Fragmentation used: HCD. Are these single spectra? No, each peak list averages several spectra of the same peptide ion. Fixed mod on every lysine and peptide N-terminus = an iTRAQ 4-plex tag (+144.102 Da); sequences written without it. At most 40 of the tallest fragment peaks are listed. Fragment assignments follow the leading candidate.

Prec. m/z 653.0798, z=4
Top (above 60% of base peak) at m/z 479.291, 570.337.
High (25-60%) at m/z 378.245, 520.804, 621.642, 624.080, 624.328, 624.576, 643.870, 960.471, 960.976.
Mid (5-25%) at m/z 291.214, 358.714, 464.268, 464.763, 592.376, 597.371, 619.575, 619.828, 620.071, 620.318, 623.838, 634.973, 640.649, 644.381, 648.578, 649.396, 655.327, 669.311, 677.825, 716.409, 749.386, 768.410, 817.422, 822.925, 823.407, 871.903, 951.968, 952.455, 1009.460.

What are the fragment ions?
291.214 y1 +K, 378.245 y2 +S, 479.291 y3 +T, 592.376 y4 +L, 649.396 y5 +G, 358.714 b4++, 464.268 b6++ +PN, 520.804 b7++ +L, 570.337 b8++ +V, 643.870 b9++ +F, 1009.460 b15++, 817.422 b12-H3PO4++, 960.471 b15-H3PO4++, 648.578 parent-H2O++++, 464.763 b6++ M+1, 644.381 b9++ M+1, 960.976 b15-H3PO4++ M+1

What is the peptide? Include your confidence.
KNNAPNLVFYS(+79.97)DNDGLTSK - very likely, 85% or KNNAPNLVFY(+79.97)SDNDGLTSK - long shot, 15%

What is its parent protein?
Eukaryotic translation initiation factor 2-alpha kinase PK4 (PK4, C6KTB8), residues 2308 to 2326.

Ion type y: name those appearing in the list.
y1, y2, y3, y4 and y5.

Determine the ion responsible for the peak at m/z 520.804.
m/z 520.804: b7++, the first 7 residues (KNNAPNL), charge 2+.